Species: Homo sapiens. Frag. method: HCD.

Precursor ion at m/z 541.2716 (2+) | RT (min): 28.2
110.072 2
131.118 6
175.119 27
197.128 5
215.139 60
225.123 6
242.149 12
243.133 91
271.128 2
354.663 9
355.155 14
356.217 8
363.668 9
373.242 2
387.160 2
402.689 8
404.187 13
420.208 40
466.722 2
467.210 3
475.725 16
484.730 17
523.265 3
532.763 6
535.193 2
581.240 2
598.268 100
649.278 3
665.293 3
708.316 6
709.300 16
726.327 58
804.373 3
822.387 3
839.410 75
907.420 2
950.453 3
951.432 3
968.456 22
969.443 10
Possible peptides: {"IELQGHNDR": "99%"}
Chemical formula: C44H72N16O16
Mass error: -2.4 ppm
Bond coverage: 7 of 8
Taxon: Homo sapiens
Precursor neutral mass: 1080.529 Da
Order not fixed by the main ion series: N7-D8
What each peak is:
  175.12 y(1)
  404.19 y(3)
  271.13 y(4)^2
  598.27 y(5)
  726.33 y(6)
  363.67 y(6)^2
  839.41 y(7)
  420.21 y(7)^2
  968.46 y(8)
  484.73 y(8)^2
  243.13 b(2)
  356.22 b(3)
  907.42 b(8)
  387.16 y(3)-NH3
  581.24 y(5)-NH3
  708.32 y(6)-H2O
  709.30 y(6)-NH3
  354.66 y(6)-H2O^2
  355.16 y(6)-NH3^2
  822.39 y(7)-NH3
  951.43 y(8)-NH3
  475.73 y(8)-H2O^2
  225.12 b(2)-H2O
  215.14 a(2)
  532.76 precursor-NH3^2
  242.15 internal LQ
  110.07 immonium H